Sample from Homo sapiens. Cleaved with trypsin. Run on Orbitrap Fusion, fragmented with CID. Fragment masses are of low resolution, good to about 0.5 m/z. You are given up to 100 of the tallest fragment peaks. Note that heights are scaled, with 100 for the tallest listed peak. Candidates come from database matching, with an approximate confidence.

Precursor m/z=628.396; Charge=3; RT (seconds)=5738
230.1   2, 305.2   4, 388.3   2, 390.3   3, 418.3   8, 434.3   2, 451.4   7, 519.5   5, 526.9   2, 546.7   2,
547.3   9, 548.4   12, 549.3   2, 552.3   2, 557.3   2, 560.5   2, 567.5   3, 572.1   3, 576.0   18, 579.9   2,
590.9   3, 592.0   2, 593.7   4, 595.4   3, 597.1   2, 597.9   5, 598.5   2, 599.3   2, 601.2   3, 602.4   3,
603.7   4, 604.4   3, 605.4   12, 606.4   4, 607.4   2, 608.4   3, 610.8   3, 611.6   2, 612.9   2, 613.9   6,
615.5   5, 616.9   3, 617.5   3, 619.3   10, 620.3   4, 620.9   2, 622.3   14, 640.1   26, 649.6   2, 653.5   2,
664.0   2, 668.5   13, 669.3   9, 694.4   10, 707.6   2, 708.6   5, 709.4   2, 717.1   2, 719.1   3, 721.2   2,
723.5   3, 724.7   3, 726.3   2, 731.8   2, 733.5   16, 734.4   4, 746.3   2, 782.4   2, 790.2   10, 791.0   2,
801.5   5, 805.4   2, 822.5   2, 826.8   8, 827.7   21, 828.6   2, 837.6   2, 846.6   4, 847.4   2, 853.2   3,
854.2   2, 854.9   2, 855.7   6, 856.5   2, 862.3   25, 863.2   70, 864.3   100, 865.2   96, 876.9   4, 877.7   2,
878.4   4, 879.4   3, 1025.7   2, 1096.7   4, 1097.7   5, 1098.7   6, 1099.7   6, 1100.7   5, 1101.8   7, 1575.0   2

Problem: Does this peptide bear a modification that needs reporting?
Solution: Yes, namely a TMTpro tag on the N-terminus, a TMTpro tag on K6 and a TMTpro tag on K9.

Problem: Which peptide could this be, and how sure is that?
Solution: {"(tmtpro)-LEGELK(tmtpro)GPK(tmtpro)": 0.99}

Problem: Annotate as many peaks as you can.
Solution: 390.3: a1 | 418.3: b1 | 451.4: y1 | 547.3: b2 | 548.4: y2 | 549.3: y2 13C | 576.0: y5^2 | 604.4: b3 | 605.4: y3 | 606.4: y3 13C | 622.3: prec-H2O^3 | 640.1: b6^2 | 668.5: b7^2 | 733.5: y8^2 or b4 | 846.6: b5 | 847.4: b5 13C

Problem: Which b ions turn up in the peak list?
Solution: b1, b2, b3, b5, b6 and b7.

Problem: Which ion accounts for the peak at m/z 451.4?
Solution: Ion: y1. m/z: 451.4. Corresponds to the last residue (K), charge 1+.

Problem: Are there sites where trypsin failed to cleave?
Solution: Uncut after K6; total 1.